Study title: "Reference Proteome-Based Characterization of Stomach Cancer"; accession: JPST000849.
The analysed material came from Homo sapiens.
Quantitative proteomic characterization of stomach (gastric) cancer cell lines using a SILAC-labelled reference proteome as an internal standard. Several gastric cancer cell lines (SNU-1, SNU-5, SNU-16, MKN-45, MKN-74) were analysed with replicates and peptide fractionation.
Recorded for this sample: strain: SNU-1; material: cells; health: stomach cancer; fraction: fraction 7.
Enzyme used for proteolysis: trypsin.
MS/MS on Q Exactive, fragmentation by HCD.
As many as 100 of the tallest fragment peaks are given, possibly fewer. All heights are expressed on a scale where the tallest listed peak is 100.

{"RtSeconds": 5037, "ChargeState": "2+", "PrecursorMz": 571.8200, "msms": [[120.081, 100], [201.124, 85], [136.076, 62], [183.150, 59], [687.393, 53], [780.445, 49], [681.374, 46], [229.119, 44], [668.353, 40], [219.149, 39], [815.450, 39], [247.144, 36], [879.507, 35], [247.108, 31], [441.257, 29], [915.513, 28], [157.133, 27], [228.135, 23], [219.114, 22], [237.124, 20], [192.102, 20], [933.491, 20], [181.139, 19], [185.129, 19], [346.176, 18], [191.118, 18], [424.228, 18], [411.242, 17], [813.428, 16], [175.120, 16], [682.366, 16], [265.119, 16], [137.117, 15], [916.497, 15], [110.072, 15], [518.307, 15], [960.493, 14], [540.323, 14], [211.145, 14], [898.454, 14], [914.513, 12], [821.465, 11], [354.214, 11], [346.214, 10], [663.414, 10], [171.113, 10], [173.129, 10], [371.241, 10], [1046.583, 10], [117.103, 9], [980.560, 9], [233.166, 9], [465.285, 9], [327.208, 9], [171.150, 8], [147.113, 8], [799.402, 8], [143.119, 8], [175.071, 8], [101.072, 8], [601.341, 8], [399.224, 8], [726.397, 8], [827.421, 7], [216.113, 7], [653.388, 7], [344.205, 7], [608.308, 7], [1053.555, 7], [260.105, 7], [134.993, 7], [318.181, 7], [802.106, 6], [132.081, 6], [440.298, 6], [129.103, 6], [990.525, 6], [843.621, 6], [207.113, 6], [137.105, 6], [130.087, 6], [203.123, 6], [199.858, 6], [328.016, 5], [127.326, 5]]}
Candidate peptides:
1) DIVQFVPYR(+6.02) (high, 99%)
Theoretical neutral mass: 1141.6227 Da | Precursor mass error: +2.4 ppm | Share of listed intensity explained: 32% | Cleavages seen: 7 of 8 | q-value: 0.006 | Protein: Copine-1 (CPNE1, Q99829) | Organism: Homo sapiens | Neutral mass: 1141.625 Da | Stretches of unproven order: D1-I2
Annotated peaks: 101.072 Imm-Q; 120.081 Imm-F; 136.076 Imm-Y; 181.139 y1; 201.124 a2; 229.119 b2; 344.205 y2; 424.228 y3-NH3; 441.257 y3; 540.323 y4; 687.393 y5; 815.450 y6; 914.513 y7